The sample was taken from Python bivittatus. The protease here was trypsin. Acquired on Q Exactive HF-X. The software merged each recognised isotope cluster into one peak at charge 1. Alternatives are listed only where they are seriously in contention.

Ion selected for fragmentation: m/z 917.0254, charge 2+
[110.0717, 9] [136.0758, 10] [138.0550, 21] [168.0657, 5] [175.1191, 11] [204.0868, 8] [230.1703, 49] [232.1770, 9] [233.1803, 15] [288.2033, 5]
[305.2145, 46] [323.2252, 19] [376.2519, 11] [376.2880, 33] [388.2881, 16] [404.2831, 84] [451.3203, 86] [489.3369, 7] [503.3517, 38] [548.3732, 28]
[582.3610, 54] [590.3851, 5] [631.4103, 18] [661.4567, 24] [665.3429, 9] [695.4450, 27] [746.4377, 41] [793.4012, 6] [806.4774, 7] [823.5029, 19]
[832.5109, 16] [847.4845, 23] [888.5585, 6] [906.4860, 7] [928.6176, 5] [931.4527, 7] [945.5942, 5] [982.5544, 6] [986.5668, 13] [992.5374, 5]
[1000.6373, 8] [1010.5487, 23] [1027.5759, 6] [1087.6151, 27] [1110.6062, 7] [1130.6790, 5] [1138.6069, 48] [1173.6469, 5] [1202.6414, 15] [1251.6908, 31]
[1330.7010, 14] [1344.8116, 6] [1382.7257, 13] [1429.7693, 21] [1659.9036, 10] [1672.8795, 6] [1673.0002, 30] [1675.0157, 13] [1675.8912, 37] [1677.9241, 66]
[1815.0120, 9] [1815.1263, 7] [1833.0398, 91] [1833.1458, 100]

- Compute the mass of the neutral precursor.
  M = (m/z − 1.00728) × 2 = 1832.036 Da.

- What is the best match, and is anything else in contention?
  (tmtpro)-VVQDTYQIMK(tmtpro) (99%)

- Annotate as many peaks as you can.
  imm. Y 136.0758 | cleaved tag 305.2145 | a1 376.2880 | b1 404.2831 | y1 451.3203 | b2 503.3517 | y2 582.3610 | b3 631.4103 | y3 695.4450 | b4 746.4377 | y4-NH3 806.4774 | y4 823.5029 | b5 847.4845 | a6 982.5544 | y5 986.5668 | b6-H2O 992.5374 | b6 1010.5487 | y6 1087.6151 | a7 1110.6062 | b7 1138.6069 | y7 1202.6414 | b8 1251.6908 | y8 1330.7010 | b9 1382.7257 | y9 1429.7693 | parent 1833.0398